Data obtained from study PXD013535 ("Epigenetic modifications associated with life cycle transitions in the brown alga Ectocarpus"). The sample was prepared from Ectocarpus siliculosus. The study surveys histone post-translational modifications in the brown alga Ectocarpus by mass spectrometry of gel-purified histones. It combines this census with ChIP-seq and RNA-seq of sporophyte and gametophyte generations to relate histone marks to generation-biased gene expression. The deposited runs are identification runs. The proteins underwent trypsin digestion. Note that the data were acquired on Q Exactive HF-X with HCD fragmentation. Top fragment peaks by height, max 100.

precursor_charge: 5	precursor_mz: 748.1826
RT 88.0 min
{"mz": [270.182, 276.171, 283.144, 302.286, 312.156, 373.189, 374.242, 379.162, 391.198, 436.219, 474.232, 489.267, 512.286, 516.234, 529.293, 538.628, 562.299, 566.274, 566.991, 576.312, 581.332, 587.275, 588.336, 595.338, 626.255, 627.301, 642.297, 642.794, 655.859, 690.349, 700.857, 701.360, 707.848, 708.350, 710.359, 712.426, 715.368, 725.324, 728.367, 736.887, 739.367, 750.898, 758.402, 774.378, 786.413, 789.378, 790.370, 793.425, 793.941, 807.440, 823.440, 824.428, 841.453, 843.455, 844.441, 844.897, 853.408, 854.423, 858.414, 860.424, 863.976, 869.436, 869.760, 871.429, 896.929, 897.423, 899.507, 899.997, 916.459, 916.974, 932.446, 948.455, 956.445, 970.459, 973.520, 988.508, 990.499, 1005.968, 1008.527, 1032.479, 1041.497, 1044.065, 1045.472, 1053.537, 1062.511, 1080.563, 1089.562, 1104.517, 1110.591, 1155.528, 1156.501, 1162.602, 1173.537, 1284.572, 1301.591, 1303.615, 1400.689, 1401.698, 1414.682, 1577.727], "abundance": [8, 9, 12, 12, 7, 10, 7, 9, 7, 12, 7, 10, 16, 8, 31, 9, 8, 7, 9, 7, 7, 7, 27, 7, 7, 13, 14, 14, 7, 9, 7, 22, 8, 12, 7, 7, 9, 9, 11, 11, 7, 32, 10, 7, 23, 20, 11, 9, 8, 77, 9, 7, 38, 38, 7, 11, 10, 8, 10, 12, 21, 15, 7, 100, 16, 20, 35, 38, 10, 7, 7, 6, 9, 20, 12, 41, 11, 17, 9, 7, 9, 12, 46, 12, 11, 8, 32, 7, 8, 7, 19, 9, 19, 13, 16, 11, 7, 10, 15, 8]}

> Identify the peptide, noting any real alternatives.
FKDLGEEHFKGLVLIAFSQYLQQC[Propionamide]PFDEHVK [90%]

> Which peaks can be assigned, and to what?
270.182 internal GLV, 276.171 b2, 373.189 b3-H2O, 379.162 internal SQY, 391.198 b3, 436.219 y7++, 512.286 y4, 538.628 b14+++, 576.312 b15+++, 587.275 y9++, 626.255 internal PFDEH, 627.301 y5, 642.297 y10-H2O++, 642.794 y10-NH3++, 690.349 b6, 701.360 b12++, 707.848 y11++, 708.350 y11++ isotope, 725.324 internal PFDEHV, 750.898 b13++, 774.378 y6, 789.378 y12++, 807.440 b14++, 844.897 y13-NH3++, 853.408 y13++, 863.976 b15++, 871.429 y7, 896.929 y14++, 899.507 b16++, 956.445 b8, 970.459 y15++, 973.520 y24+++, 988.508 b25+++, 1005.968 y16++, 1045.472 y8, 1062.511 y17++, 1080.563 b19++, 1155.528 y9-H2O, 1156.501 y9-NH3, 1173.537 y9, 1284.572 y10-NH3, 1301.591 y10, 1401.698 b12, 1414.682 y11, 1577.727 y12

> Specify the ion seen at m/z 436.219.
Peak at m/z 436.219, assigned y7++: the last 7 residues (PFDEHVK), charge 2+.

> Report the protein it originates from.
Albumin (ALB, P02769, Bos taurus), residues 35 to 65.

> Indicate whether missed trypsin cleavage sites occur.
2, located after K2 and K10.

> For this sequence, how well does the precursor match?
m/z calculated: 748.1825. Resulting error: +0.2 ppm.